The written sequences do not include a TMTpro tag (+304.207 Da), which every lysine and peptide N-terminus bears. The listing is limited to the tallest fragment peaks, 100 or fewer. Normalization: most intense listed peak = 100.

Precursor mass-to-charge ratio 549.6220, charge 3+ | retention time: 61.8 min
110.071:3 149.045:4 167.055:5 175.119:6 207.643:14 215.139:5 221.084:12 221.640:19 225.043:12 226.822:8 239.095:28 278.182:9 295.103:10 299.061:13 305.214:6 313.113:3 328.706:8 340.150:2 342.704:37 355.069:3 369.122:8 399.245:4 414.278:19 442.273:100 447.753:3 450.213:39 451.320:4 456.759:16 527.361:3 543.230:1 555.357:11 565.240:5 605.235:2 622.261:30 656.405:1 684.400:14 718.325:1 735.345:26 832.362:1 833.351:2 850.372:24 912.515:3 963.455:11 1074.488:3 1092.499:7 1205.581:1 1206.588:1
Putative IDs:
* HIEIDLGDSGMR [0.99]
Mods: only the fixed ones
Molecular formula: C63[13C]7H116N18[15N]2O23S
Theoretical neutral mass: 1645.8418 Da
Precursor error: +1.4 ppm
Share of listed intensity explained: 75%
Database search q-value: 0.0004
Order taken from the database: S9-M11
Peak identities: 175.119 y1, 450.213 y4, 565.240 y5, 622.261 y6, 735.345 y7, 850.372 y8, 963.455 y9, 1092.499 y10, 1205.581 y11, 442.273 b1, 221.640 b1 2+, 555.357 b2, 278.182 b2 2+, 684.400 b3, 342.704 b3 2+, 399.245 b4 2+, 912.515 b5, 456.759 b5 2+, 605.235 y6-NH3, 718.325 y7-NH3, 832.362 y8-H2O, 833.351 y8-NH3, 1074.488 y10-H2O, 447.753 b5-H2O 2+, 414.278 a1, 527.361 a2, 656.405 a3, 110.071 imm H, 305.214 intact tag, 1206.588 y11 iso1

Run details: The proteins had been digested by trypsin. Mass spectrometer used: Orbitrap Fusion Lumos.